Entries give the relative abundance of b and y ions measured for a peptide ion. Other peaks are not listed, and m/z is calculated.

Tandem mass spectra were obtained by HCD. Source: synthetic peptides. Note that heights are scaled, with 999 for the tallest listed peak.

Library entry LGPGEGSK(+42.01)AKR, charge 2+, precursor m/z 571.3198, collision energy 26
171.113 / 10 "b2"
175.119 / 40 "y1"
325.187 / 10 "b4"
374.251 / 10 "y3"
437.741 / 10 "y8^2"
454.230 / 40 "b5"
486.267 / 999 "y9^2"
514.778 / 420 "y10^2"
544.357 / 10 "y4"
631.389 / 20 "y5"
688.410 / 110 "y6"
817.453 / 40 "y7"
874.474 / 60 "y8"
967.521 / 10 "b10"
971.527 / 20 "y9"
1028.548 / 10 "y10"

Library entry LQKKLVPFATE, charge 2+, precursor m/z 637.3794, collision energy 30
148.060 / 360 "y1"
242.150 / 390 "b2"
249.108 / 999 "y2"
320.145 / 120 "y3"
370.245 / 40 "b3"
467.214 / 40 "y4"
477.810 / 70 "b8^2"
498.340 / 80 "b4"
513.329 / 290 "b9^2"
516.808 / 30 "y9^2"
563.853 / 320 "b10^2"
564.266 / 759 "y5"
580.837 / 30 "y10^2"
611.424 / 150 "b5"
663.335 / 80 "y6"
710.492 / 749 "b6"
807.545 / 30 "b7"
904.514 / 80 "y8"
954.614 / 160 "b8"
1025.651 / 380 "b9"
1032.609 / 180 "y9"
1126.698 / 30 "b10"

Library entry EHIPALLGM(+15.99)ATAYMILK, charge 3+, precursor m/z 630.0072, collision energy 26
147.113 / 140 "y1"
260.197 / 170 "y2"
267.109 / 280 "b2"
373.281 / 70 "y3"
380.193 / 659 "b3"
387.729 / 110 "b7^2"
416.240 / 300 "b8^2"
420.238 / 30 "y7^2"
489.758 / 310 "b9^2"
504.321 / 130 "y4"
525.276 / 60 "b10^2"
529.275 / 170 "y9^2"
548.283 / 230 "b5"
557.785 / 120 "y10^2"
575.800 / 30 "b11^2"
611.318 / 30 "b12^2"
614.327 / 140 "y11^2"
661.367 / 999 "b6"
667.385 / 360 "y5"
692.850 / 60 "b13^2"
738.422 / 519 "y6"
754.914 / 110 "y14^2"
774.451 / 440 "b7"
831.472 / 579 "b8"
839.470 / 899 "y7"
910.507 / 849 "y8"
978.508 / 120 "b9"
1049.545 / 60 "b10"
1057.542 / 130 "y9"
1114.563 / 390 "y10"

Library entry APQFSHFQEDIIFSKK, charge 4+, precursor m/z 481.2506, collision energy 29
147.113 / 50 "y1"
169.097 / 70 "b2"
255.158 / 100 "y4^2"
275.208 / 90 "y2"
297.156 / 10 "b3"
311.700 / 90 "y5^2"
362.240 / 230 "y3"
368.242 / 30 "y6^2"
472.225 / 60 "b8^2"
509.308 / 999 "y4"
536.746 / 50 "b9^2"
542.616 / 20 "y13^3"
594.259 / 649 "b10^2"
617.653 / 150 "y15^3"
622.392 / 250 "y5"
627.840 / 30 "y10^2"
650.801 / 40 "b11^2"
668.315 / 20 "b6"
696.370 / 10 "y11^2"
735.476 / 20 "y6"
739.886 / 30 "y12^2"
813.420 / 40 "y13^2"
815.383 / 20 "b7"
850.503 / 20 "y7"
877.449 / 10 "y14^2"
979.546 / 20 "y8"
1187.512 / 120 "b10"
1300.596 / 10 "b11"

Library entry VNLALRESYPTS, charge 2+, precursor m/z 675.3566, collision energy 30
106.050 / 20 "y1"
207.098 / 100 "y2"
214.119 / 150 "b2"
304.150 / 819 "y3"
327.203 / 50 "b3"
398.240 / 30 "b4"
467.214 / 60 "y4"
511.324 / 20 "b5"
572.311 / 30 "b10^2"
622.835 / 20 "b11^2"
667.425 / 40 "b6"
796.468 / 40 "b7"
839.389 / 80 "y7"
883.500 / 180 "b8"
952.473 / 120 "y8"
1023.511 / 260 "y9"
1046.563 / 999 "b9"
1136.595 / 20 "y10"